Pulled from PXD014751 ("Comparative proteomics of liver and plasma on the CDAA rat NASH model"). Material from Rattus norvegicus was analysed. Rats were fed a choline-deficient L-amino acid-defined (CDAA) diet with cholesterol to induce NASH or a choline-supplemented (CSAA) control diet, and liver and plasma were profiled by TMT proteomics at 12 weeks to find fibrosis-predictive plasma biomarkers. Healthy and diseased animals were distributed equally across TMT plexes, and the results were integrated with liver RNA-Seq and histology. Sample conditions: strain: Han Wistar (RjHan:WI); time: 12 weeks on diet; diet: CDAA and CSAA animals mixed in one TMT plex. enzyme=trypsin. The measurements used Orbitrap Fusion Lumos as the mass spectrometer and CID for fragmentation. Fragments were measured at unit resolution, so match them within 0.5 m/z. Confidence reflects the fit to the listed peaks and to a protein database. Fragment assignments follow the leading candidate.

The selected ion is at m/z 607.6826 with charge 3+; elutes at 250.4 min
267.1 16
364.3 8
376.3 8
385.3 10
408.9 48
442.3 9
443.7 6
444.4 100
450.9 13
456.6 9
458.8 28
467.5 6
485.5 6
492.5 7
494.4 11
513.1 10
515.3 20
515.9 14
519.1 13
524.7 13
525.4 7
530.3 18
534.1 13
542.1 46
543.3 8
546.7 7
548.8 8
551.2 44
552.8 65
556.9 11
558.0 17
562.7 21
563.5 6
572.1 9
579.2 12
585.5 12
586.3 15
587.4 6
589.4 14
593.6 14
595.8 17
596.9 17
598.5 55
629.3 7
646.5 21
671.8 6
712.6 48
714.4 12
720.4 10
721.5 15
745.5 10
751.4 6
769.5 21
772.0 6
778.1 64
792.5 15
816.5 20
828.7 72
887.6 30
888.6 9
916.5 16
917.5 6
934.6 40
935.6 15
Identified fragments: 267.1 is y2, 542.1 is b9^2, 671.8 is b12^2, 712.6 is b13-H2O^2, 720.4 is y7-H2O, 721.5 is b13^2, 745.5 is b5, 778.1 is b14^2, 816.5 is b6, 828.7 is b15^2, 887.6 is b7, 888.6 is b7 isotope, 934.6 is y9, 935.6 is y9 isotope
Proposed sequence: [+229.1629]-LMITGAAPVSATVLTF
Estimated probability: 90%
Modifications: a TMT 6/10/11-plex tag on the N-terminus | Formula: C81[13C]4H142N17[15N]O23S | Precursor mass error: -3.3 ppm | Species: Rattus norvegicus | Order taken from the database: L1-G5, P8-V9, S10-T12